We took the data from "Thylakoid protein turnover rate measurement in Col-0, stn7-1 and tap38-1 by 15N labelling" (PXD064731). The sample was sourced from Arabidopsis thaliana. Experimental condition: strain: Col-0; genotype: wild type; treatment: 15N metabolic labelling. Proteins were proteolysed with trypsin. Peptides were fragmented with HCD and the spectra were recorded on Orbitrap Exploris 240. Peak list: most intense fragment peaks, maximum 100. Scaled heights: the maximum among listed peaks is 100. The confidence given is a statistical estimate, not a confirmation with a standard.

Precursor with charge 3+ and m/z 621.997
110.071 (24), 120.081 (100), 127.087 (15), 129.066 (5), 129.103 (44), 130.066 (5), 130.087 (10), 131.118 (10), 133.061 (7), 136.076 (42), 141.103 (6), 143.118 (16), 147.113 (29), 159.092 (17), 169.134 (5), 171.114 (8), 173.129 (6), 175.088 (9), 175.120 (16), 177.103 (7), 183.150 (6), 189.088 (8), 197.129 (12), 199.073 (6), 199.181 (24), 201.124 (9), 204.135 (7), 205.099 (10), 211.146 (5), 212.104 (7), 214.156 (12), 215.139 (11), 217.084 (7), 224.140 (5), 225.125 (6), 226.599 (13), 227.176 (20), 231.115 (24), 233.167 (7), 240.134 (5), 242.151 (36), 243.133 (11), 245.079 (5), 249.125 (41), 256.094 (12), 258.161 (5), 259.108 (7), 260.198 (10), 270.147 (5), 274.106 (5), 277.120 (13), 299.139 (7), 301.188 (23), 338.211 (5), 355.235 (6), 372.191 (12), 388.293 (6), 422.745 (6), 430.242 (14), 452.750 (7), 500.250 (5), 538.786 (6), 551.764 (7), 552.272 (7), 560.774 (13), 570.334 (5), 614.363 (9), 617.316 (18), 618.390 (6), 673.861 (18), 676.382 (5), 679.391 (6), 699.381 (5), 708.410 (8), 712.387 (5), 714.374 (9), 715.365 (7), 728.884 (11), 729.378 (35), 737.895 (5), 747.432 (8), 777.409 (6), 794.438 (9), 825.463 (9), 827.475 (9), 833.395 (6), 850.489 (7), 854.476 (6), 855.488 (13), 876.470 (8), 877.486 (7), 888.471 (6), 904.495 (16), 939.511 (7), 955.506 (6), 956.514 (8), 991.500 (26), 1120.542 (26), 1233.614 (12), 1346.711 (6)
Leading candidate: EFLQLLEDEETEKLK
Confidence in the match: confident
Mods: none | Molecular formula: C83H134N18O30 | Share of listed intensity explained: 41% | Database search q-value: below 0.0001 | Order taken from the database: E1-F2, T11-E12
Fragment annotation: immonium F (120.081), y1-H2O (129.103), a2 (249.125), y12-NH3++ (729.378), y1 (147.113), y9 (1120.542), y8 (991.500), y10++ (617.316), y11++ (673.861), y9++ (560.774), b2 (277.120), b3-H2O (372.191), y10 (1233.614), y12-H2O++ (728.884), y2 (260.198), y1-NH3 (130.087), y13++ (794.438), y6 (747.432), y7 (876.470), b2-H2O (259.108), y9-H2O++ (551.764), y11 (1346.711), LQL internal (355.235), y3 (388.293), y5 (618.390), b4-H2O (500.250), y12++ (737.895)